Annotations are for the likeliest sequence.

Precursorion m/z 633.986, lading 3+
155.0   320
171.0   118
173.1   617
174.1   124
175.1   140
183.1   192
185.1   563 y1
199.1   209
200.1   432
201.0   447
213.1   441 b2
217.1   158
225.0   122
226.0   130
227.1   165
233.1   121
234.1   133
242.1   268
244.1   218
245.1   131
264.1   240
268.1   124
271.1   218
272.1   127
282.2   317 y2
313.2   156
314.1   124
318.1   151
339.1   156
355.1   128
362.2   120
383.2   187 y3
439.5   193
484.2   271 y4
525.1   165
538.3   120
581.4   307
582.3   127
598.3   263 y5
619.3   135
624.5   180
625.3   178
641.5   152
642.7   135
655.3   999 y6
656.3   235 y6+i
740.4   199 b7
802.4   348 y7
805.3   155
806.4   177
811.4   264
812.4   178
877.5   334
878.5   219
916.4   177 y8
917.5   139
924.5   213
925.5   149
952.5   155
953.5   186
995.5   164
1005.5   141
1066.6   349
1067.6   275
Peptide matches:
- VLLQASQDENFGNTTPR[Label:13C(6)15N(4)], 0.99
PTMs: a heavy SILAC label on R17
Molecular formula: C74[13C]6H128N20[15N]4O29
Theoretical neutral mass: 1898.9362 Da
Matched intensity: 28%
From protein: Nuclear pore complex protein Nup107 (NUP107, P57740)
Position in protein: 32-48
Order not fixed by the main ion series: V1-L2, L3-Q7, D8-E9

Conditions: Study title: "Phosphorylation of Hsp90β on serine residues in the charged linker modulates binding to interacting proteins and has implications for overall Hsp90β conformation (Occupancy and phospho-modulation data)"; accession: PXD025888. The sample under study is from Homo sapiens. Run on Orbitrap Fusion. The fragment scans are low resolution (about ±0.5 m/z).